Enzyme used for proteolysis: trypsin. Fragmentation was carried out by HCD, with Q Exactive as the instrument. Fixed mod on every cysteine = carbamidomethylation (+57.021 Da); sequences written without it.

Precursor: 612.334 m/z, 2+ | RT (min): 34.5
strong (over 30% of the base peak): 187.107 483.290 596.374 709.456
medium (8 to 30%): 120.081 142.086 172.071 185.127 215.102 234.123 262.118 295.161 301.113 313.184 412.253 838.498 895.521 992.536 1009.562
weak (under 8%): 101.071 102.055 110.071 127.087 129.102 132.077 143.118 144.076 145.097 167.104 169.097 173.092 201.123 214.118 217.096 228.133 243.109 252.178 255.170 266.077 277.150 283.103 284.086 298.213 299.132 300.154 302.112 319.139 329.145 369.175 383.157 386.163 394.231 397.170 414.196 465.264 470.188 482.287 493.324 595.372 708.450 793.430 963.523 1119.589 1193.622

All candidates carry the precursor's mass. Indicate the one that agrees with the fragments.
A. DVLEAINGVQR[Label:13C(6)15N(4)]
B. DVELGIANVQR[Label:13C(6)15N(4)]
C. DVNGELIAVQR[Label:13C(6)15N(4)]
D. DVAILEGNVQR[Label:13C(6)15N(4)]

Answer: C

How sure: 99%
Fragment assignments:
- immonium Q, 101.071
- immonium E, 102.055
- int(NG-CO), 144.076
- int(NG), 172.071
- y1, 185.127
- a2, 187.107
- int(VN), 214.118
- b2, 215.102
- int(VQ), 228.133
- int(NGE-H2O), 283.103
- int(LIA), 298.213
- int(GEL), 300.154
- int(NGE), 301.113
- y2, 313.184
- b3, 329.145
- b4, 386.163
- y3, 412.253
- int(NGEL), 414.196
- y4, 483.290
- y5, 596.374
- y6, 709.456
- y7, 838.498
- y8, 895.521
- y9-NH3, 992.536
- y9, 1009.562